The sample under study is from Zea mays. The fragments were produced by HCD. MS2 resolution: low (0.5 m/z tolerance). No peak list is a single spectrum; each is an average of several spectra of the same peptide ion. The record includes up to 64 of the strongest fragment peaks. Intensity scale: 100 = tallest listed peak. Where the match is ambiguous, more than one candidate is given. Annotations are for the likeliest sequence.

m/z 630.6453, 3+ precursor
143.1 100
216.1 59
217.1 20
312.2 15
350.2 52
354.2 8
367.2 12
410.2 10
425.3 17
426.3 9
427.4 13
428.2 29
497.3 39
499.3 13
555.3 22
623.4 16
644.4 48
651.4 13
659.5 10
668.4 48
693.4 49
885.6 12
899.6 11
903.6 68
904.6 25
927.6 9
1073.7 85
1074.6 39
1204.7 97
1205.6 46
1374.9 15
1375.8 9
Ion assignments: {"693.4": "y5", "903.6": "y7", "1073.7": "y9", "1204.7": "y10", "1374.9": "y12", "216.1": "b2", "428.2": "b5-NH3", "499.3": "b6-NH3", "555.3": "b7-H2O", "904.6": "y7 13C", "1074.6": "y9 13C", "1205.6": "y10 13C", "1375.8": "y12 13C"}
Ranking: {"NTGDGAGIMVALPHDFFK": 0.90}
Share of listed intensity explained: 55%
Bonds covered: 6 of 17